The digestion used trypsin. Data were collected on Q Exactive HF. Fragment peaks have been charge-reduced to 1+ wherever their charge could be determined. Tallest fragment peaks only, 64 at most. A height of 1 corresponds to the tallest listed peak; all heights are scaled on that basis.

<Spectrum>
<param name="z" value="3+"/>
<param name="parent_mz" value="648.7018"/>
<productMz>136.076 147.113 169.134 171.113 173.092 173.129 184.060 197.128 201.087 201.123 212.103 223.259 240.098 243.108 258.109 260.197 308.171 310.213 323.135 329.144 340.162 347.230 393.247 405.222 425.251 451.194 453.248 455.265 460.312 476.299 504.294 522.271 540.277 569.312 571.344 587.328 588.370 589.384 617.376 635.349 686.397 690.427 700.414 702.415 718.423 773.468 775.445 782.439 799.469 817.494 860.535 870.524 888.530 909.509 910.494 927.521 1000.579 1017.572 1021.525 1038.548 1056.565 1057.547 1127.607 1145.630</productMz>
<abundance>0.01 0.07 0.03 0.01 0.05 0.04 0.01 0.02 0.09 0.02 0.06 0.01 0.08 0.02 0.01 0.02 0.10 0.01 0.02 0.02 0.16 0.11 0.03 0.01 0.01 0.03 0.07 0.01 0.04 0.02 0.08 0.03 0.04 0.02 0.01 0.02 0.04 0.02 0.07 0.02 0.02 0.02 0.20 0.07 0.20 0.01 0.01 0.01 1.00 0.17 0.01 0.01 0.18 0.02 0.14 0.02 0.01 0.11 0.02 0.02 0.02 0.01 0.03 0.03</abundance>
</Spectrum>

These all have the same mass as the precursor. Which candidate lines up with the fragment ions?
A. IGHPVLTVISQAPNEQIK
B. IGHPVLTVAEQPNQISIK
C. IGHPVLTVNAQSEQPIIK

It's B: IGHPVLTVAEQPNQISIK. Ion matches (b and y): 10 for A, 20 for B and 10 for C.

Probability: 99%
Peak annotations:
147.113  y1
169.134  int PV-CO
171.113  b2
173.092  int AE-CO
173.129  int TV-CO
197.128  int PV
201.087  int AE
201.123  int TV
212.103  int PN
240.098  int EQ-H2O
243.108  int NQ
258.109  int EQ
260.197  y2
308.171  b3
310.213  int PVL
329.144  int AEQ
340.162  int QPN
347.230  y3
405.222  b4
453.248  int PNQI
455.265  y8-H2O++
460.312  y4
476.299  a5
504.294  b5
540.277  int PNQIS
571.344  y5-NH3
588.370  y5
589.384  a6
617.376  b6
690.427  a7
700.414  b7-H2O
702.415  y6
718.423  b7
782.439  y7-NH3
799.469  y7
817.494  b8
860.535  a9
870.524  b9-H2O
888.530  b9
909.509  y8-H2O
910.494  y8-NH3
927.521  y8
1017.572  b10
1038.548  y9-H2O
1056.565  y9
1127.607  y10
1145.630  b11